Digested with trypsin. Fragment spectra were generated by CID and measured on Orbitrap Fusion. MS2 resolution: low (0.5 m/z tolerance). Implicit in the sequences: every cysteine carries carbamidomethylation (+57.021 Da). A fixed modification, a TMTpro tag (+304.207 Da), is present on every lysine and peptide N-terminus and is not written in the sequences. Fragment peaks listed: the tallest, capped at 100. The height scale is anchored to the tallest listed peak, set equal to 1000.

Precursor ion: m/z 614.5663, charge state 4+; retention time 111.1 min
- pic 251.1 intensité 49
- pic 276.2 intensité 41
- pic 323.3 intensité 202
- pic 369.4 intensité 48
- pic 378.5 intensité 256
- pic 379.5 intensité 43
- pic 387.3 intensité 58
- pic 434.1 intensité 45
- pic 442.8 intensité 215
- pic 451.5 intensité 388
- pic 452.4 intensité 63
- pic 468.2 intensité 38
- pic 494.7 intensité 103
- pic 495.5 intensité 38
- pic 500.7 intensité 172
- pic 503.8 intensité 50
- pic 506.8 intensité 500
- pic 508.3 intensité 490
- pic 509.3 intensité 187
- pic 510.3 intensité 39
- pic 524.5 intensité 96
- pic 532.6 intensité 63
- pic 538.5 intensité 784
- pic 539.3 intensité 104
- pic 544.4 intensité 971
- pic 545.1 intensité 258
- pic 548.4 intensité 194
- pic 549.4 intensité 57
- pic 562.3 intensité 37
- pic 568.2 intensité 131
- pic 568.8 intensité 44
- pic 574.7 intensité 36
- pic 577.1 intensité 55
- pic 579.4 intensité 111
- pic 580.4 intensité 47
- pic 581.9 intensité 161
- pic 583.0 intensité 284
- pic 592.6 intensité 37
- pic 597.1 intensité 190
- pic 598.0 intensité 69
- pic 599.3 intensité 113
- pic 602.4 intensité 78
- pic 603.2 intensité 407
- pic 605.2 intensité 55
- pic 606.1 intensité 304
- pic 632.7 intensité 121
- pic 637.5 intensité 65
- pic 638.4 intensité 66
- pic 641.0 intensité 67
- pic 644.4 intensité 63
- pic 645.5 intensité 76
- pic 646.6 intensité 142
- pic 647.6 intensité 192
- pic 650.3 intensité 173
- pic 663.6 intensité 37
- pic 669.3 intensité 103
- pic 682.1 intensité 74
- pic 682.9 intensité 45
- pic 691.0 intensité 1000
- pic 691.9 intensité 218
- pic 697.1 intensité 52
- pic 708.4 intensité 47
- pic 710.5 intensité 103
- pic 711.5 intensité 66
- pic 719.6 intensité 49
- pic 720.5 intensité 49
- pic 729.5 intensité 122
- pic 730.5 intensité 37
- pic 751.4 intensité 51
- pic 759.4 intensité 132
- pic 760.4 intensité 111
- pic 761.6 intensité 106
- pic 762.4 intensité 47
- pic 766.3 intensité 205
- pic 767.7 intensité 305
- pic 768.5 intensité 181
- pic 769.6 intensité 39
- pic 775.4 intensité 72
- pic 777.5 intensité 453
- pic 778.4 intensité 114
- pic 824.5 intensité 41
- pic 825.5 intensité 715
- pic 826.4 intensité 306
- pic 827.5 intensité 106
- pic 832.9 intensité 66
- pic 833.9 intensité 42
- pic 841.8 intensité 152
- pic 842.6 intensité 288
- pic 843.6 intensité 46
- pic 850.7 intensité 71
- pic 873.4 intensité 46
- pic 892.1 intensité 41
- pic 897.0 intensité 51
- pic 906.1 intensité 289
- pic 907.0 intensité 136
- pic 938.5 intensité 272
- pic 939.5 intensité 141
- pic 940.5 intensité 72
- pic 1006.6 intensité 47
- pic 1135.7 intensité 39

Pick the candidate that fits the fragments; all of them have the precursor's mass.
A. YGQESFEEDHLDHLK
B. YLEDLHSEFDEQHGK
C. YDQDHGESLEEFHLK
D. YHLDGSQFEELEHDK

Answer: B
Match counts for b and y ions: 6 for A, 26 for B, 12 for C and 10 for D.

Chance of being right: 99%
Peak labels: 323.3 = y3^2, 451.5 = y1, 452.4 = y1 13C, 468.2 = b1, 506.8 = y10^3, 508.3 = y2, 509.3 = y2 13C, 538.5 = b6^2, 544.4 = y11^3, 581.9 = b7^2, 583.0 = y7^2 or y12^3, 645.5 = y3, 646.6 = b8^2, 647.6 = y8^2, 650.3 = b13^3, 669.3 = b14^3, 691.0 = y9^2, 710.5 = b3, 759.4 = y10^2, 777.5 = b10^2, 825.5 = b4, 826.4 = b4 13C, 841.8 = b11^2, 906.1 = b12^2, 938.5 = b5, 939.5 = b5 13C